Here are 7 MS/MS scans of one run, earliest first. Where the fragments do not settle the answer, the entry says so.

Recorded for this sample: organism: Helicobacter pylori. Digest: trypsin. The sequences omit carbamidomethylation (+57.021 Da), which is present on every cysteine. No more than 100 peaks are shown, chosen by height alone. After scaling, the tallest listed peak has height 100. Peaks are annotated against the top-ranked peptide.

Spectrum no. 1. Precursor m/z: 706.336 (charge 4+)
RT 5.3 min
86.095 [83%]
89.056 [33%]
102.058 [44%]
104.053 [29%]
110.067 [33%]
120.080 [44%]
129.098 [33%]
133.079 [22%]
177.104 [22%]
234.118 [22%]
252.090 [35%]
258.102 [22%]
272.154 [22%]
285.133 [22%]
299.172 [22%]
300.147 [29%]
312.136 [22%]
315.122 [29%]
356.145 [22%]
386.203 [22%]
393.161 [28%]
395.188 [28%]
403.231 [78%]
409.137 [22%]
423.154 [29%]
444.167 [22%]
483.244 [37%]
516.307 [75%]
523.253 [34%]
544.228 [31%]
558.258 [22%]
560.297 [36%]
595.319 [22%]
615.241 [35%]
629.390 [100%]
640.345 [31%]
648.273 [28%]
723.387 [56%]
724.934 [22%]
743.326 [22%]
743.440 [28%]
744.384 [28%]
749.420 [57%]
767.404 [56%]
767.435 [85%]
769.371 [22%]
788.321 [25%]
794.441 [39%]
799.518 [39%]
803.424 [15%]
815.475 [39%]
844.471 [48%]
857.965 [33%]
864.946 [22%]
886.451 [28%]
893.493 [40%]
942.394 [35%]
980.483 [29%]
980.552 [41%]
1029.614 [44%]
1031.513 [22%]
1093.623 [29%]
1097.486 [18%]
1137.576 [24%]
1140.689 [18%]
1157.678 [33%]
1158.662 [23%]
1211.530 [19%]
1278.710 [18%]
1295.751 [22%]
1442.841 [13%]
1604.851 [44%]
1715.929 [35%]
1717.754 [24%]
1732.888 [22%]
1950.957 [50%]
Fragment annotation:
403.231: y4
516.307: y5
629.390: y6
799.518: y8
1029.614: y10
1157.678: y11
1604.851: y14
1732.888: y15
1950.957: y17
544.228: b5
743.326: b7
1097.486: b19++
386.203: y4-NH3
857.965: y15-H2O++
1031.513: y18-H2O++
299.172: internal LNA
86.095: L/I immonium
104.053: M immonium
120.080: F immonium
Likeliest peptide: EGLEN[+0.9840]AQESMQYFHQETGLLLNAAK (0.75)

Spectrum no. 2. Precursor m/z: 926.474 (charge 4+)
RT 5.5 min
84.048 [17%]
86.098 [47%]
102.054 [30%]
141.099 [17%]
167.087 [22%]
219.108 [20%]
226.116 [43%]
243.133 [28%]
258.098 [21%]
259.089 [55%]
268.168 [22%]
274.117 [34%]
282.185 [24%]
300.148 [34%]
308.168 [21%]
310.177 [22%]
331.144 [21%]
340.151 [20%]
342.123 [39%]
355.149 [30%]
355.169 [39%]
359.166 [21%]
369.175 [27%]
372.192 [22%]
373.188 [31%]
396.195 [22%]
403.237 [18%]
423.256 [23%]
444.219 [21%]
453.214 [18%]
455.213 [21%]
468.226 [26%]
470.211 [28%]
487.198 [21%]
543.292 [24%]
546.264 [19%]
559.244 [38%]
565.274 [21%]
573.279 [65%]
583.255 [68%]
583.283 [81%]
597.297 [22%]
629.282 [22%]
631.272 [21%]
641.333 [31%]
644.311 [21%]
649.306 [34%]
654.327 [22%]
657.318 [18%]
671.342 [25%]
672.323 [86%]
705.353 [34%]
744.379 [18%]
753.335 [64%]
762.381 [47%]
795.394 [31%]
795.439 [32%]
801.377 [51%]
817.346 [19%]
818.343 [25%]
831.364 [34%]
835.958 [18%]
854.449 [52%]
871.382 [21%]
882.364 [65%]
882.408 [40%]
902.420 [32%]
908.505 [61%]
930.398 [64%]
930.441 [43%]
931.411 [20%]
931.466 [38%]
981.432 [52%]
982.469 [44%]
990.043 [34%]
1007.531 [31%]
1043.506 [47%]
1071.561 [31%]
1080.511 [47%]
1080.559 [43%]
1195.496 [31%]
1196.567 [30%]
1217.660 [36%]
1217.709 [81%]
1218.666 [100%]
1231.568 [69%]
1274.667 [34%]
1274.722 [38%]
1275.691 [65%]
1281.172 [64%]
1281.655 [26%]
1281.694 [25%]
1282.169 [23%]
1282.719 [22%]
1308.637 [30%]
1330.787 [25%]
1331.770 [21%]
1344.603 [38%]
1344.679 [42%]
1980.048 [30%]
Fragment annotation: no ion series assigned
Likeliest peptide: no reliable match

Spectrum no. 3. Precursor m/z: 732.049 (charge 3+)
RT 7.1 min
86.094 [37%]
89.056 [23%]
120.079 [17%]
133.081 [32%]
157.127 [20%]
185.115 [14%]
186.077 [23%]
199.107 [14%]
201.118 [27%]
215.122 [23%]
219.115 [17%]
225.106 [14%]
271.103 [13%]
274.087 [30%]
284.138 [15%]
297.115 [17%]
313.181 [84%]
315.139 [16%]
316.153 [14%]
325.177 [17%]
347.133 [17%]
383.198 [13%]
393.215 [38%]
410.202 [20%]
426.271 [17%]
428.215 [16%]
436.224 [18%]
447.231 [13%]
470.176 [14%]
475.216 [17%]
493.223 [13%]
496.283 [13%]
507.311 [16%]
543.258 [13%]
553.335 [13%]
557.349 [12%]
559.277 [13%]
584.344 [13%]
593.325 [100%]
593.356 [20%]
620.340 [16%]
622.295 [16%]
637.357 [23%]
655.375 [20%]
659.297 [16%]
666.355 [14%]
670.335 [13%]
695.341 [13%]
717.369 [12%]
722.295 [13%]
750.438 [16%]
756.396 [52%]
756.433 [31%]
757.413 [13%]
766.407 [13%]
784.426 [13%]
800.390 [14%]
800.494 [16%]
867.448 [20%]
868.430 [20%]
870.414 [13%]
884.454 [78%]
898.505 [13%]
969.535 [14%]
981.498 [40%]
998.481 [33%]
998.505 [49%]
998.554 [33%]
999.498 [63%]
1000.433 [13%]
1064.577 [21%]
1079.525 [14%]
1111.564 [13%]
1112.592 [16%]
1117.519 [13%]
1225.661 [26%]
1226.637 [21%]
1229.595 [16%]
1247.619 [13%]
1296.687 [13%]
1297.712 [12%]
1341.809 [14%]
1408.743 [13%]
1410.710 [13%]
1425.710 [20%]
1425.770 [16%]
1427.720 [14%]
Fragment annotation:
756.396: y6
884.454: y7
998.505: y8
1296.687: y11
1425.710: y12
313.181: b3
426.271: b4
584.344: b6
655.375: b7
867.448: y7-NH3
981.498: y8-NH3
637.357: b7-H2O
750.438: b8-H2O
1064.577: b11-H2O
428.215: internal IEAN
86.094: L/I immonium
120.079: F immonium
Likeliest peptide: AIQLGTAIEANINQYSIFAR picked at isotope +1 (0.40); or AIQLGTAIEAN[+0.9840]INQYSIFAR (0.20); or AIQLGTAIEANIN[+0.9840]QYSIFAR (0.10); or AIQLGTAIEANIN[+0.9840]QYSLFAR (0.10)

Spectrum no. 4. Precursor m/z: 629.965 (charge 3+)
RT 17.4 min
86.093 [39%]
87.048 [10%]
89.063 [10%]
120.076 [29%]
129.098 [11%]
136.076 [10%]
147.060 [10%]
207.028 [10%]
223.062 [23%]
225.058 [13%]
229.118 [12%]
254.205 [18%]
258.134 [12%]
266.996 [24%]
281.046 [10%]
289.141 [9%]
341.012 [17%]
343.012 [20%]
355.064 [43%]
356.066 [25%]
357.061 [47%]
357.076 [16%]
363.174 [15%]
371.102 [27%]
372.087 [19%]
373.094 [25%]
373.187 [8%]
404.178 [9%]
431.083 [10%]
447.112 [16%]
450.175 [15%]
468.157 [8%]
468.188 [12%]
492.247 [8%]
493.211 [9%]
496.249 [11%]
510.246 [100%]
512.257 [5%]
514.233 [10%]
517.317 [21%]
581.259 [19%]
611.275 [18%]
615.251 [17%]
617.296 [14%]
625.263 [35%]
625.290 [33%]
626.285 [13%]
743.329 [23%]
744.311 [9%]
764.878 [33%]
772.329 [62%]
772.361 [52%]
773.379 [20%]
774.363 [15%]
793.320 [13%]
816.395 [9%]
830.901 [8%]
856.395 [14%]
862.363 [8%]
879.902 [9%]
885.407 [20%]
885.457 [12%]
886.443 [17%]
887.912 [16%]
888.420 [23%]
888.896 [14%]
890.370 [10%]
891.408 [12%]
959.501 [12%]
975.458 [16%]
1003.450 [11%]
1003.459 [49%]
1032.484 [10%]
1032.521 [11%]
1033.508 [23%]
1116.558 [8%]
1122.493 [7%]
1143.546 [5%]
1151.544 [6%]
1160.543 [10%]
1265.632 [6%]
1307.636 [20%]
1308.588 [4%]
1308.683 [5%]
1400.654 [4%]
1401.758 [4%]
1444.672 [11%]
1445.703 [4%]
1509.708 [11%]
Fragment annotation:
363.174: y3
510.246: y4
625.263: y5
772.329: y6
885.407: y7
1032.484: y8
1160.543: y9
1307.636: y10
1444.672: y11
773.379: y12++
887.912: y14++
229.118: b2
581.259: b5
856.395: b7
1003.459: b8
1116.558: b9
493.211: y4-NH3
1143.546: y9-NH3
975.458: a8
86.093: L/I immonium
888.420: y14++ isotope
Likeliest peptide: IN[+0.9840]NTHFQFLFDFGMR (0.98)
Modifications: deamidation on N2
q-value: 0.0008

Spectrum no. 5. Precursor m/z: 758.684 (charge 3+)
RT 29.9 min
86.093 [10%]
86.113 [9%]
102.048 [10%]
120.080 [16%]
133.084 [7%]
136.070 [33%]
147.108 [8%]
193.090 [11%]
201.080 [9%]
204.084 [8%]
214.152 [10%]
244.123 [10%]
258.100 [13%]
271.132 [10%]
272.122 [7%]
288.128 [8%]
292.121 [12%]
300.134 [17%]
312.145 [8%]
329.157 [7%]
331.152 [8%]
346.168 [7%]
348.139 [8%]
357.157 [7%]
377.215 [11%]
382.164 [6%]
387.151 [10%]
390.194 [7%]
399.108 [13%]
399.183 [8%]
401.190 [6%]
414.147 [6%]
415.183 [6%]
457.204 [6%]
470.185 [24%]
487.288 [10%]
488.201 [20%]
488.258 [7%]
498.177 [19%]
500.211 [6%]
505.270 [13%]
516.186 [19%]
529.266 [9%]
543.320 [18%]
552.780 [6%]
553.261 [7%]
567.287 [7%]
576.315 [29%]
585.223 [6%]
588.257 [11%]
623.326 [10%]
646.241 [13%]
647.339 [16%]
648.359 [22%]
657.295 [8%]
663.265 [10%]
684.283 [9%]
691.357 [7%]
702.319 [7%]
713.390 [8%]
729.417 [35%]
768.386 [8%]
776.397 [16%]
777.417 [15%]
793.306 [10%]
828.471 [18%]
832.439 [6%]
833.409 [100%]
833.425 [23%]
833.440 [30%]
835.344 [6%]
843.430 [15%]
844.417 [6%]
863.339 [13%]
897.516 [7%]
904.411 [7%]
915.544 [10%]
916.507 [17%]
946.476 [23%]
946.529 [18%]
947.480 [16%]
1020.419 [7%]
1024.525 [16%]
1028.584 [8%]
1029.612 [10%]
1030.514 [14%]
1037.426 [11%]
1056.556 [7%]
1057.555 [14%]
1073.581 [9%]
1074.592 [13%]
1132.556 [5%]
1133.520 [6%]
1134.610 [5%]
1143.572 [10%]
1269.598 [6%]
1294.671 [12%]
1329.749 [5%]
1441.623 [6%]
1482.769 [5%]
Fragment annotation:
377.215: y3
576.315: y5
776.397: y7
833.425: y8
1294.671: y12
516.186: b5
663.265: b6
1037.426: b10
1441.623: b13
488.258: y4-NH3
1056.556: y10-H2O
1057.555: y10-NH3
529.266: y10-NH3++
399.108: b4-H2O
498.177: b5-H2O
863.339: b8-H2O
488.201: a5
120.080: F immonium
Likeliest peptide: EDDGVFMSVGYQIGEAAQMVK (0.90)
Modifications: none
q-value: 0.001
Termini: one end was not made by the enzyme

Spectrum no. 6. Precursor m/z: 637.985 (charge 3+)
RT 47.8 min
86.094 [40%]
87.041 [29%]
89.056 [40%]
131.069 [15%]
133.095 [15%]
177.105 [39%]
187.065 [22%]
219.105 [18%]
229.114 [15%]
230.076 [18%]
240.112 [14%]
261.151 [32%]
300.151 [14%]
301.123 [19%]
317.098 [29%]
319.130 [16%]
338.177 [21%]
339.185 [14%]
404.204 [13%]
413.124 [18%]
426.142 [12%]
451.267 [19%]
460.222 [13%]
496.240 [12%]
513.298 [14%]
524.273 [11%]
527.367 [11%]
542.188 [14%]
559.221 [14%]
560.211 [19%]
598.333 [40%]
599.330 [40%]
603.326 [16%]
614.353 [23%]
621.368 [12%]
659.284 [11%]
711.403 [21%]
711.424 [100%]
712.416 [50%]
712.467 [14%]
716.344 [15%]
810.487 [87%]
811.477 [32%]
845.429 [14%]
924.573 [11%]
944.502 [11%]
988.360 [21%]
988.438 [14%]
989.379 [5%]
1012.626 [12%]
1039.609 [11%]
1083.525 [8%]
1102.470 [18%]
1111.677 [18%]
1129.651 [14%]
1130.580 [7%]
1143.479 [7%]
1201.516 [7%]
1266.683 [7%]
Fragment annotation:
338.177: y2
451.267: y3
598.333: y4
711.424: y5
810.487: y6
86.094: L/I immonium
Likeliest peptide: DSGGIEQDADIVLFLYR picked at isotope +1 (0.50); or DSGGIEQ[+0.9840]DADIVLFLYR (0.30)

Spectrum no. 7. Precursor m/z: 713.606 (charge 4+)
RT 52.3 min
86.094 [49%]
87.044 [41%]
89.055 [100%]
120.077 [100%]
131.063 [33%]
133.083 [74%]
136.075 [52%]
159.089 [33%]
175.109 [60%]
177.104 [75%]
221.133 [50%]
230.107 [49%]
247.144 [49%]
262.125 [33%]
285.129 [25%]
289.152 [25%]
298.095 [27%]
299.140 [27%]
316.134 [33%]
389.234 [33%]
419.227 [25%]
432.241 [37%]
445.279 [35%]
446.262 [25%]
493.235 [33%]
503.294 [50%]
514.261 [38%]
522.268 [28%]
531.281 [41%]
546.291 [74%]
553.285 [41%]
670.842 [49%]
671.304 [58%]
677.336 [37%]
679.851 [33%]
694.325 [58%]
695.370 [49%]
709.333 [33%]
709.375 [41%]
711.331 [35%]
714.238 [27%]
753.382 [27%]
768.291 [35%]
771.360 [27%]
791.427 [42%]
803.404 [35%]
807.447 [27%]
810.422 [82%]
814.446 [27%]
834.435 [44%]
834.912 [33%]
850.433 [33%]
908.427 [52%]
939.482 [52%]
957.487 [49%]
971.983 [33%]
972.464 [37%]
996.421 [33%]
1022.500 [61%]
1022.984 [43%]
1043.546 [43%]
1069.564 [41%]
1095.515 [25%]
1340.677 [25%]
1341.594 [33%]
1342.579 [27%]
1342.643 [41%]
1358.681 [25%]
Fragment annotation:
445.279: y4
1341.594: y11
671.304: y11++
908.427: y15++
972.464: y16++
1022.984: y17++
807.447: b7
514.261: b5-NH3
677.336: b6-NH3
86.094: L/I immonium
136.075: Y immonium
Likeliest peptide: VGIFNYITQFVN[+0.9840]IHQEEEDENALK (0.35); or VGIFNYITQFVNIHQEEEDENALK picked at isotope +1 (0.15)